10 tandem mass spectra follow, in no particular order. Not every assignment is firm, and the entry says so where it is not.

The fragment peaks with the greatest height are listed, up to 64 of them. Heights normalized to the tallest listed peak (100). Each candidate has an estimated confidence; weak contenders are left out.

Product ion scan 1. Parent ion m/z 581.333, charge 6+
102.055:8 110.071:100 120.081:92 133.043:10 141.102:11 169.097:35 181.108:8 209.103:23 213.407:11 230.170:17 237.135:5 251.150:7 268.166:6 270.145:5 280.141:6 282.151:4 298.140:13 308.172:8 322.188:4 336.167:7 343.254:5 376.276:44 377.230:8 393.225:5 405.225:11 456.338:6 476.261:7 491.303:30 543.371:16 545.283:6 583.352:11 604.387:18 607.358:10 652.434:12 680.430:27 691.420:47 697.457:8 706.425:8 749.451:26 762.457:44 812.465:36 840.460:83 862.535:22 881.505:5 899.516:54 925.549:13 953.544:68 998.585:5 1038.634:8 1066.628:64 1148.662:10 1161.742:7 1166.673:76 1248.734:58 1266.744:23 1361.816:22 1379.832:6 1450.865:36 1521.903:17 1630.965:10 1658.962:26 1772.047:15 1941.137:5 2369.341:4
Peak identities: 376.276 y1, 491.303 y2, 604.387 y3, 691.420 y4, 762.457 y5, 899.516 y6, 998.585 y7, 1166.673 y9, 343.254 b1, 456.338 b2, 543.371 b3, 680.430 b4, 840.460 b5, 953.544 b6, 1066.628 b7, 583.352 b8^2, 1266.744 b9, 1379.832 b10, 1450.865 b11, 1521.903 b12, 1658.962 b13, 1772.047 b14, 881.505 y6-18, 1148.662 y9-18, 1248.734 b9-18, 1361.816 b10-18, 652.434 a4, 812.465 a5, 925.549 a6, 1038.634 a7, 1630.965 a13, 141.102 internal PA-28, 169.097 internal PA, 181.108 internal AH-28, 209.103 internal AH, 237.135 internal VH, 251.150 internal HL, 268.166 internal PAV, 270.145 internal TPA, 280.141 internal AAH, 298.140 internal PAE, 308.172 internal AVH, 322.188 internal AHL, 393.225 internal LAAH, 405.225 internal PAVH, 476.261 internal PAVHA, 102.055 imm. E, 110.071 imm. H, 120.081 imm. F, 133.043 imm. C(cam), 230.170 cleaved tag
Top hit: (tmt)-LLSHC(cam)LLVTLAAHLPAEFTPAVHASLDK(tmt)
Chance of being right: 0.99
PTMs: a TMT 6/10/11-plex tag on the N-terminus, carbamidomethylation on C5 and a TMT 6/10/11-plex tag on K28

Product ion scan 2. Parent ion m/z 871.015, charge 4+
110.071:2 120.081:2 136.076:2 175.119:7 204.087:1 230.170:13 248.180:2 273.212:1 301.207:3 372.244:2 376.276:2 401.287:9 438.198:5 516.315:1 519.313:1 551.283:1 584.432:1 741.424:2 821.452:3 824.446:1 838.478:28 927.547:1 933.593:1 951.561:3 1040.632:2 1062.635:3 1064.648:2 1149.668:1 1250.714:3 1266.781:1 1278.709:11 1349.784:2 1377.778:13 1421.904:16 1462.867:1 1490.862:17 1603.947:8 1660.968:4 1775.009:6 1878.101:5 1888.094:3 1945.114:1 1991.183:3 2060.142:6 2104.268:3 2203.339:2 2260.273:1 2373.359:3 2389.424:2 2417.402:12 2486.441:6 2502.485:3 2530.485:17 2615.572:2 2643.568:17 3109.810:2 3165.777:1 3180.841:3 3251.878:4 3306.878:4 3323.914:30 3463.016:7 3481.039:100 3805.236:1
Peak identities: 175.119 y1, 401.287 y3, 516.315 y4, 741.424 y6, 838.478 y7, 951.561 y8, 1064.648 y9, 1421.904 y10, 1878.101 y15, 1991.183 y16, 2104.268 y17, 2203.339 y18, 3109.810 y24, 3180.841 y25, 301.207 b1, 372.244 b2, 519.313 b3, 933.593 b5, 1062.635 b6, 1149.668 b7, 1278.709 b8, 1377.778 b9, 1490.862 b10, 1603.947 b11, 1660.968 b12, 1775.009 b13, 1888.094 b14, 1945.114 b15, 2060.142 b16, 2417.402 b17, 2530.485 b18, 2643.568 b19, 821.452 y7-17, 273.212 a1, 1250.714 a8, 1349.784 a9, 1462.867 a10, 2502.485 a18, 2615.572 a19, 3481.039 p, 438.198 internal PPQD, 551.283 internal PPQDI, 584.432 internal K(tmt)LI, 120.081 imm. F, 230.170 cleaved tag
Top hit: (tmt)-AAFGK(tmt)ESEVLIGNLGDK(tmt)LIPPQDILR
Chance of being right: 0.99
PTMs: a TMT 6/10/11-plex tag on the N-terminus, a TMT 6/10/11-plex tag on K5 and a TMT 6/10/11-plex tag on K17

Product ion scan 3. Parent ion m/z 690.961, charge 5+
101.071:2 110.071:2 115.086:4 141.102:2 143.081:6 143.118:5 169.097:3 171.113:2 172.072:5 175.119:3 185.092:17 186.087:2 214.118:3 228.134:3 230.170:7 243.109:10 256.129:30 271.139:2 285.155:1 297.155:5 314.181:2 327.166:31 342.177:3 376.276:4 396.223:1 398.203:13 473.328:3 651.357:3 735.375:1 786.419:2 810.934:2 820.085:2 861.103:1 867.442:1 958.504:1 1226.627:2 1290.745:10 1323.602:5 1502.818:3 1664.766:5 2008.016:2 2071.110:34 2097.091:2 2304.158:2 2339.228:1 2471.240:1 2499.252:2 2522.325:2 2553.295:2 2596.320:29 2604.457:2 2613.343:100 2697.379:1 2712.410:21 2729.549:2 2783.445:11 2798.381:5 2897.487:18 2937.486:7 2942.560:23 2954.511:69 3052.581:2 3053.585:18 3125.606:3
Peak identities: 175.119 y1, 651.357 y6, 1290.745 y10, 1502.818 y12, 2613.343 y22, 2712.410 y23, 2783.445 y24, 3053.585 y27, 185.092 b2, 256.129 b3, 327.166 b4, 398.203 b5, 2897.487 b27, 2954.511 b28, 2339.228 y20-17, 2499.252 y21-17, 2596.320 y22-17, 2937.486 b28-17, 228.134 a3, 115.086 internal AA-28, 143.081 internal AA, 143.118 internal AV-28, 171.113 internal AV, 172.072 internal GN, 186.087 internal NA, 214.118 internal AAA, 243.109 internal GNA, 271.139 internal VGN, 285.155 internal NAV, 342.177 internal AVGN, 101.071 imm. Q, 230.170 cleaved tag
Top hit: (ac)-AAAAAVGNAVPC(cam)GARPC(cam)GVRPDGQPK(tmt)PGPQPR
Chance of being right: 0.90
PTMs: acetylation on the N-terminus, carbamidomethylation on C12, carbamidomethylation on C17 and a TMT 6/10/11-plex tag on K26

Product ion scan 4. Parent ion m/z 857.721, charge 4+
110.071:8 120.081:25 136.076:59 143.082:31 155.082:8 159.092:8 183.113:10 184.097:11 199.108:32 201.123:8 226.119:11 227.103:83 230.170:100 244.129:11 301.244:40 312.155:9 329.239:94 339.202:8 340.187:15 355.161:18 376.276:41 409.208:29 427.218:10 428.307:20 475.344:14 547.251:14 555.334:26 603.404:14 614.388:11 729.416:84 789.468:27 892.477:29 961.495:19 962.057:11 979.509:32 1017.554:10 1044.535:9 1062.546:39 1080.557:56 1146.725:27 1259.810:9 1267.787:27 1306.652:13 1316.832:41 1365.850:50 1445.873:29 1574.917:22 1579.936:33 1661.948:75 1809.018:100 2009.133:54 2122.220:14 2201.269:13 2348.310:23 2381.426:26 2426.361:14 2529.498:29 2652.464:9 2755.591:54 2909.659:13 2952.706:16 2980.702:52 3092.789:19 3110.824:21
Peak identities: 376.276 y1, 475.344 y2, 603.404 y3, 789.468 y5, 1146.725 y6, 1259.810 y7, 1316.832 y8, 1445.873 y9, 1574.917 y10, 1661.948 y11, 1809.018 y12, 2009.133 y14, 2122.220 y15, 2348.310 y17, 329.239 b1, 428.307 b2, 614.388 b3, 729.416 b4, 892.477 b5, 979.509 b6, 1080.557 b7, 1306.652 b9, 961.495 b6-18, 1062.546 b7-18, 301.244 a1, 183.113 internal IS-18, 199.108 internal TP, 201.123 internal IS, 227.103 internal PE, 340.187 internal PEI, 427.218 internal PEIS, 120.081 imm. F, 136.076 imm. Y, 159.092 imm. W, 230.170 cleaved tag
Top hit: (tmt)-VVWDYSTPEISLFSEEGLK(tmt)GEQVK(tmt)
Chance of being right: 0.99
PTMs: a TMT 6/10/11-plex tag on the N-terminus, a TMT 6/10/11-plex tag on K19 and a TMT 6/10/11-plex tag on K24

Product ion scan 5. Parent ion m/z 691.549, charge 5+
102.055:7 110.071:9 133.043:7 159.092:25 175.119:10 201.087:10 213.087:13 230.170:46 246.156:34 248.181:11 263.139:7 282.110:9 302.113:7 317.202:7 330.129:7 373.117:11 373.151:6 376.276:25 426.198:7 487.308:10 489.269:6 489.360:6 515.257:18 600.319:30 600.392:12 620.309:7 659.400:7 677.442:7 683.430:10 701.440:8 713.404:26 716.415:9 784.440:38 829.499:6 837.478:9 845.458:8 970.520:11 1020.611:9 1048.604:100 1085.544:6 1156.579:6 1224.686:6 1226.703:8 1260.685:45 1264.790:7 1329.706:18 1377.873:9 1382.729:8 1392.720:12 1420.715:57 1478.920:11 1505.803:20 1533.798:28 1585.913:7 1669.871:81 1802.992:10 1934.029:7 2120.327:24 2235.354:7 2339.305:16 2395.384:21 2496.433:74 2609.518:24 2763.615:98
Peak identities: 175.119 y1, 246.156 y2, 515.257 y5, 1669.871 y15, 317.202 b1, 600.319 b4, 713.404 b5, 784.440 b6, 970.520 b7, 1085.544 b8, 1156.579 b9, 330.129 internal AEE, 373.151 internal AWD, 102.055 imm. E, 159.092 imm. W, 230.170 cleaved tag
Top hit: (tmt)-SPGELAWDAAEEAEVPGVK(tmt)GSEEAAPGDAR
Chance of being right: 0.90
PTMs: a TMT 6/10/11-plex tag on the N-terminus and a TMT 6/10/11-plex tag on K19

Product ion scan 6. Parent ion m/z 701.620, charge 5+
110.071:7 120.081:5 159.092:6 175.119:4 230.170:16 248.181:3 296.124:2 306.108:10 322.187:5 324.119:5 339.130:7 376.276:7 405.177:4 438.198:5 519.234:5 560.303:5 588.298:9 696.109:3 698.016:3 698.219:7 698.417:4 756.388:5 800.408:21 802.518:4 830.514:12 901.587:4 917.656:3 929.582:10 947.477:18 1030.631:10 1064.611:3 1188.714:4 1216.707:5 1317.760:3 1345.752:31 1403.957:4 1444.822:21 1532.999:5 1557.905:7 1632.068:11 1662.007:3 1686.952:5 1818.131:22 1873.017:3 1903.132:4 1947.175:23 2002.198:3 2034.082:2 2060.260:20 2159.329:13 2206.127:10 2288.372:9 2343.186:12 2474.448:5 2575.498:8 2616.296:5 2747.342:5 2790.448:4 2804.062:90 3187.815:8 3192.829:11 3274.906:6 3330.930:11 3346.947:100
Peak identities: 376.276 y1, 917.656 y4, 1403.957 y6, 1532.999 y7, 1632.068 y8, 1818.131 y10, 1947.175 y11, 2060.260 y12, 2159.329 y13, 2288.372 y14, 2474.448 y15, 2575.498 y16, 830.514 b3, 929.582 b4, 1030.631 b5, 1216.707 b6, 1345.752 b7, 1444.822 b8, 1557.905 b9, 1686.952 b10, 1873.017 b12, 802.518 a3, 901.587 a4, 1188.714 a6, 1317.760 a7, 698.016 p-18^5, 698.219 p-17^5, 159.092 imm. W, 230.170 cleaved tag, 698.417 p-17^5+i
Top hit: (tmt)-NK(tmt)EVTWEVLEGEVEK(tmt)EALK(tmt)K(tmt)
Chance of being right: 0.99
PTMs: a TMT 6/10/11-plex tag on the N-terminus, a TMT 6/10/11-plex tag on K2, a TMT 6/10/11-plex tag on K15, a TMT 6/10/11-plex tag on K19 and a TMT 6/10/11-plex tag on K20

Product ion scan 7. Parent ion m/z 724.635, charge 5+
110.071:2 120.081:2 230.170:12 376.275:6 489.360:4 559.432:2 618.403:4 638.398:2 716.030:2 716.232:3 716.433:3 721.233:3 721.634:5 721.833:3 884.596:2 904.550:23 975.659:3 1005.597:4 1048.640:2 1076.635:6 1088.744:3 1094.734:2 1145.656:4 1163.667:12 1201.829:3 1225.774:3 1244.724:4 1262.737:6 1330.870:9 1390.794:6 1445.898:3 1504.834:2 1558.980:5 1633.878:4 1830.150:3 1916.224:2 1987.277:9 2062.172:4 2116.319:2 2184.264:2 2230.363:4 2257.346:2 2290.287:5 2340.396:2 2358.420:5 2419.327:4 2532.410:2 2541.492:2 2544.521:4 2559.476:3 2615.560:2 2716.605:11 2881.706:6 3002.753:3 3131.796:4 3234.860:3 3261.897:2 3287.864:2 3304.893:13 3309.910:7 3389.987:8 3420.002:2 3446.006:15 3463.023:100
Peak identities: 638.398 y6, 884.596 b4, 1094.734 b6, 1225.774 b7, 2257.346 b15, 2541.492 b18, 1262.737 b18-17^2, 721.233 p-17^5, 110.071 imm. H, 230.170 cleaved tag
Top hit: (tmt)-SK(tmt)PIPIMPASPQK(tmt)GHAVNLLDVPVPVAR
Chance of being right: 0.60

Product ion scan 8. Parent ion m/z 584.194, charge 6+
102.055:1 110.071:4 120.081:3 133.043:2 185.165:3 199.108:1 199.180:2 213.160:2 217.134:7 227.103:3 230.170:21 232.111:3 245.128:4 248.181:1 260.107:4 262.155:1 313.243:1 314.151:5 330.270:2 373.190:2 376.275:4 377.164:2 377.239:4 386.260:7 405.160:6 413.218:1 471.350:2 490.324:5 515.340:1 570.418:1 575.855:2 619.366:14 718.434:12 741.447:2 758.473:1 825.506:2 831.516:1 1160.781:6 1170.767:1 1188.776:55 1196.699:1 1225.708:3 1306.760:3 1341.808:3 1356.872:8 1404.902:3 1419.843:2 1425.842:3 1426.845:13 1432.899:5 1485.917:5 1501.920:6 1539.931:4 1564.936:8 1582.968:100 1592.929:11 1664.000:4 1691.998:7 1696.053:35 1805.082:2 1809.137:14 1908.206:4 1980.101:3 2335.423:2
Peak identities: 376.275 y1, 758.473 y4, 1356.872 y7, 1485.917 y8, 1582.968 y9, 1696.053 y10, 1809.137 y11, 1908.206 y12, 377.239 b1, 490.324 b2, 619.366 b3, 718.434 b4, 831.516 b5, 1188.776 b6, 1432.899 b8, 1592.929 b9, 1691.998 b10, 1805.082 b11, 741.447 y4-17, 1170.767 b6-18, 1160.781 a6, 1404.902 a8, 1564.936 a9, 1664.000 a10, 185.165 internal VI-28, 199.108 internal PE-28, 213.160 internal VI, 217.134 internal PF-28, 227.103 internal PE, 232.111 internal C(cam)V-28, 245.128 internal PF, 260.107 internal C(cam)V, 373.190 internal C(cam)VI, 405.160 internal PFC(cam), 471.350 internal IK(tmt), 570.418 internal VIK(tmt), 825.506 internal PEIQK(tmt), 102.055 imm. E, 120.081 imm. F, 133.043 imm. C(cam), 230.170 cleaved tag
Top hit: (tmt)-FLEVIK(tmt)PFC(cam)VILPEIQK(tmt)PERK(tmt)
Chance of being right: 0.99
PTMs: a TMT 6/10/11-plex tag on the N-terminus, a TMT 6/10/11-plex tag on K6, carbamidomethylation on C9, a TMT 6/10/11-plex tag on K17 and a TMT 6/10/11-plex tag on K21

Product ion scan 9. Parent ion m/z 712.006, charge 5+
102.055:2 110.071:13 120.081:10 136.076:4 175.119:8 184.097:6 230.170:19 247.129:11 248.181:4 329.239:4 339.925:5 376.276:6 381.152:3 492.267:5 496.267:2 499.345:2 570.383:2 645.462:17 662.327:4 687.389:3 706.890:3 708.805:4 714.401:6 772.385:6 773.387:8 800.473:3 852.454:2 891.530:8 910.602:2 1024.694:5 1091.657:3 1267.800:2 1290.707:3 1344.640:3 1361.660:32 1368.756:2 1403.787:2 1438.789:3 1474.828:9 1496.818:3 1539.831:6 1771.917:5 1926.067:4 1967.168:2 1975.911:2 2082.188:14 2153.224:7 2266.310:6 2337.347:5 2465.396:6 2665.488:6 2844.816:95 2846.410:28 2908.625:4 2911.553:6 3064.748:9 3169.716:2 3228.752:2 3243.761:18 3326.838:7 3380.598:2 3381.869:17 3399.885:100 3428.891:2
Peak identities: 175.119 y1, 645.462 y3, 891.530 y5, 1290.707 y9, 1403.787 y10, 1474.828 y11, 3064.748 y20, 492.267 b2, 1091.657 b5, 1368.756 b7, 1496.818 b8, 1967.168 b10, 2082.188 b11, 2153.224 b12, 2266.310 b13, 2337.347 b14, 2465.396 b15, 2665.488 b17, 2911.553 b19, 3381.869 b21, 102.055 imm. E, 120.081 imm. F, 136.076 imm. Y, 230.170 cleaved tag
Top hit: (tmt)-FDLEK(tmt)YNQLK(tmt)DAIAQAEMDLK(tmt)R
Chance of being right: 0.99
PTMs: a TMT 6/10/11-plex tag on the N-terminus, a TMT 6/10/11-plex tag on K5, a TMT 6/10/11-plex tag on K10 and a TMT 6/10/11-plex tag on K21

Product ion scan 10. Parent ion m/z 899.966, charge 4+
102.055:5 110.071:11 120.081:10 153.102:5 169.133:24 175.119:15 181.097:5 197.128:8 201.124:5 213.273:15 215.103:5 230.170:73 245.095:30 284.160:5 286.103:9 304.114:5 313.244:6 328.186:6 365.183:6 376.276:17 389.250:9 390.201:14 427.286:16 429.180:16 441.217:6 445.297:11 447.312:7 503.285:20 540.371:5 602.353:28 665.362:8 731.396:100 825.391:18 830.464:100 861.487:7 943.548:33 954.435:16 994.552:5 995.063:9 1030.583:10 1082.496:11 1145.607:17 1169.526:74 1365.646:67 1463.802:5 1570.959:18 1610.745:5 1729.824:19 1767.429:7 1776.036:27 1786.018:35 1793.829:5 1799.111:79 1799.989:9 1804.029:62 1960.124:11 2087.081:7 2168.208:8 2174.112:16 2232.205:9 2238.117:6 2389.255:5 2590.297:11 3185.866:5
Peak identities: 175.119 y1, 389.250 y3, 665.362 y5, 825.391 y6, 954.435 y7, 1082.496 y8, 1169.526 y9, 1365.646 y11, 1793.829 y15, 2238.117 y17, 390.201 b1, 503.285 b2, 602.353 b3, 731.396 b4, 830.464 b5, 943.548 b6, 1030.583 b7, 1145.607 b8, 1804.029 b12, 994.552 b14^2, 2232.205 b16, 1729.824 y15-64, 2087.081 y16-64, 2174.112 y17-64, 2590.297 y21-64, 1786.018 b12-18, 2168.208 b16-64, 1776.036 a12, 169.133 internal PV-28, 197.128 internal PV, 201.124 internal IS, 245.095 internal PM(ox), 284.160 internal PVS, 286.103 internal SDT-18, 304.114 internal SDT, 328.186 internal VEV, 427.286 internal SK(tmt)-18, 429.180 internal PSPM(ox), 441.217 internal PM(ox)PV, 445.297 internal SK(tmt), 102.055 imm. E, 120.081 imm. F, 230.170 cleaved tag
Top hit: (tmt)-C(cam)IVEVISDTLSK(tmt)PSPM(ox)PVSQEC(cam)FETLR
Chance of being right: 0.99
PTMs: a TMT 6/10/11-plex tag on the N-terminus, carbamidomethylation on C1, a TMT 6/10/11-plex tag on K12, oxidation on M16 and carbamidomethylation on C22

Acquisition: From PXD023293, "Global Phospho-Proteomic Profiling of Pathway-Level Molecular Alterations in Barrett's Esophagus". Sample: Homo sapiens. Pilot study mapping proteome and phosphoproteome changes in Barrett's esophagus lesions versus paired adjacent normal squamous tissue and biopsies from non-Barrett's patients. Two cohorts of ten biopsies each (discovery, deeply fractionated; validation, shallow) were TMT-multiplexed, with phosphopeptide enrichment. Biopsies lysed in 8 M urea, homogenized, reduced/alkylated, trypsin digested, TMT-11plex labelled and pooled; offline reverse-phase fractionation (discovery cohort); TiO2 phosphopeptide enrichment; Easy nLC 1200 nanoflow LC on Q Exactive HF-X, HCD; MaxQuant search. Enzymatic digestion was performed using trypsin. Run on Q Exactive HF-X. Fragments with a clear isotope pattern were recalculated as singly charged ions.